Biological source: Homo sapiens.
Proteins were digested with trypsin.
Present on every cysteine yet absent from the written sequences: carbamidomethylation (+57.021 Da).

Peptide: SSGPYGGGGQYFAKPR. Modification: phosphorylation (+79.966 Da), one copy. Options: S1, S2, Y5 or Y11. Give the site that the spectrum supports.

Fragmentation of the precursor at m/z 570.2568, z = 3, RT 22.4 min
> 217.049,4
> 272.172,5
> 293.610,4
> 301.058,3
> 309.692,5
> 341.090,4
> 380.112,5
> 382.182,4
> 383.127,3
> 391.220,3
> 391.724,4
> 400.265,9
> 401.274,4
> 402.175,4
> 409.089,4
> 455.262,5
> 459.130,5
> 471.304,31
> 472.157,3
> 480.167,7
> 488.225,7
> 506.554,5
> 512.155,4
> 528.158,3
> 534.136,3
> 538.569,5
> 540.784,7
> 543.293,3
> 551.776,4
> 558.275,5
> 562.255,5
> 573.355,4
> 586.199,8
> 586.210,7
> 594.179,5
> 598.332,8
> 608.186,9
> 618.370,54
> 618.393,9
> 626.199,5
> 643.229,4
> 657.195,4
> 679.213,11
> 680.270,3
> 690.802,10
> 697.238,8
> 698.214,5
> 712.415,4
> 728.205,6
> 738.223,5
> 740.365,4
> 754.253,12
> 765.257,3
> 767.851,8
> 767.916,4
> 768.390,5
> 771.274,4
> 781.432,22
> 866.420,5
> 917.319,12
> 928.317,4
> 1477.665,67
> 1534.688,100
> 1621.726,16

A modification at Y5 accounts for y12++ at 690.802, y13 at 1477.665 and y14 at 1534.688, whereas one at S2 does not. Putting the modification on Y5 matches y13 at 1477.665, y14 at 1534.688 and y15 at 1621.726; putting it on S1 does not. The evidence from y10++ at 540.784, y6 at 781.432 and b10 at 928.317 fits Y5 and not Y11. Y5 bears the modification, and the peptide is SSGPY(+79.97)GGGGQYFAKPR.

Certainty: almost certain
Fragment assignments: 272.172 y2; 301.058 int(Y(+79.97)G); 309.692 y5++; 341.090 int(PY(+79.97)); 391.220 y6++; 400.265 y3; 471.304 y4; 512.155 int(PY(+79.97)GGG); 540.784 y10++; 618.370 y5; 690.802 y12++; 767.851 y14++; 781.432 y6; 928.317 b10; 1477.665 y13; 1534.688 y14; 1621.726 y15